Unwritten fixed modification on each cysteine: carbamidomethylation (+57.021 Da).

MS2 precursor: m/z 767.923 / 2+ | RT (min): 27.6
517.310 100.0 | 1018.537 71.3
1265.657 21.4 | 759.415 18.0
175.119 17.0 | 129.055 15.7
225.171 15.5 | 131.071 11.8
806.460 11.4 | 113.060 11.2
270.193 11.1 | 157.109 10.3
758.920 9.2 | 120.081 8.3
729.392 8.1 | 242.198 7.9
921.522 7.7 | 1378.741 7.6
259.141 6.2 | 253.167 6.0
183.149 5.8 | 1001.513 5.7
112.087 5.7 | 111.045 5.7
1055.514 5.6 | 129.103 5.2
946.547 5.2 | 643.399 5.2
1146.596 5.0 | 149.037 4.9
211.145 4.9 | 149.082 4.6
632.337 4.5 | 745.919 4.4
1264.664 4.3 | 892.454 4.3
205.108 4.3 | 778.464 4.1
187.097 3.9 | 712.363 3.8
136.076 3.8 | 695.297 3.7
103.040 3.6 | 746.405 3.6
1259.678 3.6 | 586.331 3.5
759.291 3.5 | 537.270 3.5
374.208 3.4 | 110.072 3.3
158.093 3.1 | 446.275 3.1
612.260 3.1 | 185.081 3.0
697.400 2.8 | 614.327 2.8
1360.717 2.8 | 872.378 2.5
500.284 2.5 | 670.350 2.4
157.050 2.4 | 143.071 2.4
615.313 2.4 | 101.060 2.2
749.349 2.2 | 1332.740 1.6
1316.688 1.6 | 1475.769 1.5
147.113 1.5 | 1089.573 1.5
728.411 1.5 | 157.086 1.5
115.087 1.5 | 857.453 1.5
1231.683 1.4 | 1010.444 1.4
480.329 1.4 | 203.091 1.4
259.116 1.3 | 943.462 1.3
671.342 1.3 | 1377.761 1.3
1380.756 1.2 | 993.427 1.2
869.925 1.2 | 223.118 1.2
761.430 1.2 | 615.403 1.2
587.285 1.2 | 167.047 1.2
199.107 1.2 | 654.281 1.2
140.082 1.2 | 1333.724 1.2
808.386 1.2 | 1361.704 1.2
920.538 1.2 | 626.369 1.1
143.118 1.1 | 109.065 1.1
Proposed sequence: RIPLYYPN(+0.98)AGLTR
Probability correct: 0.99
Explained intensity: 68% | Bonds covered: 11 of 12 | Protein: Apolipoprotein(a) (LPA, P08519) | Position in protein: 1422-1434 | Organism: Homo sapiens | Residues the ladder does not order: P3-L4
Peak assignments: R-NH3 immonium = 112.09, Y immonium = 136.08, y1-H2O = 157.11, y1-NH3 = 158.09, y1 = 175.12, internal-IP-CO = 183.15, internal-IP = 211.15, a2 = 242.20, b2-NH3 = 253.17, y2-NH3 = 259.14, b2 = 270.19, internal-PLY = 374.21, y4 = 446.28, b4 = 480.33, y5-NH3 = 500.28, y5 = 517.31, internal-PLYY = 537.27, y6-H2O = 614.33, y6-NH3 = 615.31, a5 = 615.40, b5-NH3 = 626.37, y6 = 632.34, b5 = 643.40, y7-NH3 = 712.36, y7 = 729.39, internal-PLYYPN(+0.98) = 749.35, p-H2O++ = 758.92, p-NH3++ = 759.42, a6 = 778.46, b6 = 806.46, y8 = 892.45, b8-NH3 = 1001.51, b8 = 1018.54, y9 = 1055.51, b9 = 1089.57, b10 = 1146.60, a11 = 1231.68, b11 = 1259.68, y11 = 1265.66, a12 = 1332.74, b12 = 1360.72, y12-NH3 = 1361.70, y12 = 1378.74

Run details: Taxon: Homo sapiens. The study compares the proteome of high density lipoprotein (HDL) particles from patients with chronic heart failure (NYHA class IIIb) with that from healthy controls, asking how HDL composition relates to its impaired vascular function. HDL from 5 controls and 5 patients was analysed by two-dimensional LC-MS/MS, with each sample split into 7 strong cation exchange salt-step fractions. Sample details: material: high density lipoprotein (HDL) particles; clinical group: healthy control; fraction: SCX salt step 200 mM; method: 2D SCX/RP LC-MS/MS, Q Exactive. Enzymatic digestion was performed using trypsin. The experiment used HCD for fragmentation.